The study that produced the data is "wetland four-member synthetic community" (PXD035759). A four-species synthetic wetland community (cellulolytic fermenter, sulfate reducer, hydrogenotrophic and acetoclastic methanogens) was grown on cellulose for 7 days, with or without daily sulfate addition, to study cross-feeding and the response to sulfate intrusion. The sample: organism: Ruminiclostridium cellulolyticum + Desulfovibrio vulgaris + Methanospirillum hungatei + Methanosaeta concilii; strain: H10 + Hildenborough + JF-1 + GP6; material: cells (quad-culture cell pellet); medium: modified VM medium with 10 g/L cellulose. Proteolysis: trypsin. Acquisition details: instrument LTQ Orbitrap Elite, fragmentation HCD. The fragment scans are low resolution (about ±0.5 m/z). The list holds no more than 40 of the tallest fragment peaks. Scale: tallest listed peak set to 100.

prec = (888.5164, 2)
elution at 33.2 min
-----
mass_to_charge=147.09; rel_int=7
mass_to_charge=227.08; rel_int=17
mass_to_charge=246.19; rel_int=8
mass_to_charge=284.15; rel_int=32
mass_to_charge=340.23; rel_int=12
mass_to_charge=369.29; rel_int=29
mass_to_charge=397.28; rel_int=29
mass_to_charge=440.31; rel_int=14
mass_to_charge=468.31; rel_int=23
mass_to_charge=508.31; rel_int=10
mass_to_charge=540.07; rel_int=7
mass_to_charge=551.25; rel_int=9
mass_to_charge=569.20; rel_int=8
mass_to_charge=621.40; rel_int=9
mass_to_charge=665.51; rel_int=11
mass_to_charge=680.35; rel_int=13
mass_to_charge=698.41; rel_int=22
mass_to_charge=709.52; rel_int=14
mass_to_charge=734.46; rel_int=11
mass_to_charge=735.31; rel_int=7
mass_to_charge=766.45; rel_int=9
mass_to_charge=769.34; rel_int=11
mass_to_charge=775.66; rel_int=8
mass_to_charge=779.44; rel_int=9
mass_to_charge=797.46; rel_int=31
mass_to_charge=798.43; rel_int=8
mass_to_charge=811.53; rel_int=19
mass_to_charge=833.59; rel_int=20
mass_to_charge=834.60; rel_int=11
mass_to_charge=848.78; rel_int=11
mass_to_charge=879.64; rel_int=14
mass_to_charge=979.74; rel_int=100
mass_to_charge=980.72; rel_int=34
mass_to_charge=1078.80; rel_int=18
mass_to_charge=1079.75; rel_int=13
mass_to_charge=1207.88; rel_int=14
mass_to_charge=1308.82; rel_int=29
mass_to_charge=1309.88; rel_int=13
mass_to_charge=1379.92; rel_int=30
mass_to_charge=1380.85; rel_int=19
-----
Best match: PEGIATEVPAPNKIIVK, probability 99%
Molecular formula: C81H138N20O24
Mass error: -0.6 ppm
Share of listed intensity explained: 83%
Bond coverage: 11 of 16
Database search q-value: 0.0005
Precursor neutral mass: 1775.018 Da
Cleavage: one end was not made by the enzyme
Order not shown by the fragments: P1-E2, P9-A10, P11-I14
Marked peaks: y1+ (147.09); y2+ (246.19); y7+ (811.53); y9+ (979.74); y10+ (1078.80); y10++ (540.07); y11+ (1207.88); y12+ (1308.82); y13+ (1379.92); y15++ (775.66); b2+ (227.08); b3+ (284.15); b4+ (397.28); b5+ (468.31); b6+ (569.20); b7+ (698.41); b8+ (797.46); b14++ (709.52); b6-H2O+ (551.25); b7-H2O+ (680.35); b8-H2O+ (779.44); a4+ (369.29); a5+ (440.31); precursor-H2O++ (879.64); b8+ 13C (798.43); y9+ 13C (980.72); y10+ 13C (1079.75); y12+ 13C (1309.88); y13+ 13C (1380.85)